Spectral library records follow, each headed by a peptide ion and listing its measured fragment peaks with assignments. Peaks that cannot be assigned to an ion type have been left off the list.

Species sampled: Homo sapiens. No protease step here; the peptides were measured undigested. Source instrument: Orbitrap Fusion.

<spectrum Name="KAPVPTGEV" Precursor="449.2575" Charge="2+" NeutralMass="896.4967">
<productMz>84.044 84.080 102.055 118.086 159.076 169.097 169.133 171.112 181.097 183.113 187.071 197.128 199.107 200.139 229.118 238.119 256.129 288.118 288.678 297.192 304.150 368.267 379.233 385.172 396.260 440.249 452.249 484.239 502.250 581.292 594.359 651.383 698.372 780.424 897.503</productMz>
<abundance>6 28 14 36 6 5 8 7 4 5 9 7 7 7 12 4 3 4 4 2 3 5 9 16 49 5 2 4 60 4 9 22 7 100 41</abundance>
<ann>"E-H2O immonium" "K-NH3 immonium" "E immonium" "y1+" "internal-TG" "internal-AP" "internal-PV-CO" "internal-PT-CO" "internal-PT-H2O" "b2-NH3+" "internal-GE" "internal-PV" "internal-PT" "b2+" "y2-H2O+" "internal-PTG-H2O" "internal-PTG" "internal-TGE" "b6-H2O++" "b3+" "y3+" "a4+" "b4-NH3+" "internal-PTGE" "b4+" "precursor-H2O++" "internal-PVPTG" "y5-H2O+" "y5+" "internal-PVPTGE" "b6+" "b7+" "y7+" "b8+" "precursor+"</ann>
</spectrum>
Chance of being right: 99%